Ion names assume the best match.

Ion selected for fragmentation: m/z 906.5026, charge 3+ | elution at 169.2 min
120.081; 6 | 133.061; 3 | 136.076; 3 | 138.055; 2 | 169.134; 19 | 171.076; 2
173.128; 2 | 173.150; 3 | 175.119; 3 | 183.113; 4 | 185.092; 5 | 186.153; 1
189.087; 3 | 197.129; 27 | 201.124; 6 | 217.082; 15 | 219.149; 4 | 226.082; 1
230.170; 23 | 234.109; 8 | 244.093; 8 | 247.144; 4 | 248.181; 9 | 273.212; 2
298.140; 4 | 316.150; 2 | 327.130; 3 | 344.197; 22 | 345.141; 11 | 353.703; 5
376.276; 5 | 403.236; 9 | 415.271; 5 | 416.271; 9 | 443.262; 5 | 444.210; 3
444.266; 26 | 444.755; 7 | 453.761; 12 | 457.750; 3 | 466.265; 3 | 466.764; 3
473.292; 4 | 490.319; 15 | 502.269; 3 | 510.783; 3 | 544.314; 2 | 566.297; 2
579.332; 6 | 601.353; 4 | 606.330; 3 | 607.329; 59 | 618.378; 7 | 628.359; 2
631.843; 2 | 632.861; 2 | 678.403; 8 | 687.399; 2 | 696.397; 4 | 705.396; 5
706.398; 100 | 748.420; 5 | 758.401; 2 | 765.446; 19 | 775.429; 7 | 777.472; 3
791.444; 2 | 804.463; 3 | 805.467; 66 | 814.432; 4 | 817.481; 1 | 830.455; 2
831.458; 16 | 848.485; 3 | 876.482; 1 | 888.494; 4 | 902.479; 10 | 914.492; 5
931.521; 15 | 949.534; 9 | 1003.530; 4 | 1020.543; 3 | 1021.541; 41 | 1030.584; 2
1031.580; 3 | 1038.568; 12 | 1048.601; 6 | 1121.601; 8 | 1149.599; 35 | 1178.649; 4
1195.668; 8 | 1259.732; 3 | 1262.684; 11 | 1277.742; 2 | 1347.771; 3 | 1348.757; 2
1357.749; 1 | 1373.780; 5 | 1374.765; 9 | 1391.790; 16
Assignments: y_1 +N 133.061; y_2 +K[+229.1629] 490.319; y_3 +Q 618.378; y_4 +F 765.446; b_2 +[+229.1629]-DV 444.266; b_3 +Y 607.329; b_4 +V 706.398; b_5 +V 805.467; b_7 +TD 1021.541; b_8 +Q 1149.599; b_9 +I 1262.684; y_2-NH3 473.292; y_3-NH3 601.353; y_4-NH3 748.420; y_5-CH4SO 848.485; y_6-CH4SO 949.534; y_7-CH4SO 1048.601; y_8-CH4SO 1195.668; y_10-CH4SO 1391.790; b_7-H2O 1003.530; a_2 416.271; a_3 579.332; a_4 678.403; a_5 777.472; a_8 1121.601; int. PV-CO 169.134; int. VT-CO 173.128; int. VT-H2O 183.113; int. TD-CO 189.087; int. PV 197.129; int. VT 201.124; int. TD 217.082; int. VF-CO 219.149; int. DQ 244.093; int. VF 247.144; int. VTD-H2O 298.140; int. VTD 316.150; int. TDQ-H2O 327.130; int. PVF 344.197; int. TDQ 345.141; int. PVFV 443.262; int. VTDQ 444.210; int. PVFVT 544.314; immonium F 120.081; immonium Y 136.076; tag ion 230.170
Putative IDs: {"[+229.1629]-DVYVVTDQIPVFVTM[+15.9949]FQK[+229.1629]N": 0.80, "[+229.1629]-DVYVVTDQIP[+15.9949]VFVTMFQK[+229.1629]N": 0.10}
These differ only in where the modification sits.

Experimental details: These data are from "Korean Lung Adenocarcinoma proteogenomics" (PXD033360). Material from Homo sapiens was analysed. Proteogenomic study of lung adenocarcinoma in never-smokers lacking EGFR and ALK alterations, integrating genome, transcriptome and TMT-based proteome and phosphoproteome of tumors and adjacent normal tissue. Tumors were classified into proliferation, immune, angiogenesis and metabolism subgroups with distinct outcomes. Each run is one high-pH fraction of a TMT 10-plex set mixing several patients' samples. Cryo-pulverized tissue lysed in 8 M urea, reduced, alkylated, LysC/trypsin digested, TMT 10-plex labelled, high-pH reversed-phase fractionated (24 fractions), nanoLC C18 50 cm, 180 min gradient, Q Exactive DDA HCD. Sample details: material: lung tissue; clinical group: never-smoker lung adenocarcinoma without EGFR or ALK alteration; extract: tryptic peptides, high-pH reversed-phase fraction, global proteome; fraction: 18. Enzymatic digestion was performed using trypsin. The measurements used Q Exactive as the mass spectrometer and HCD for fragmentation.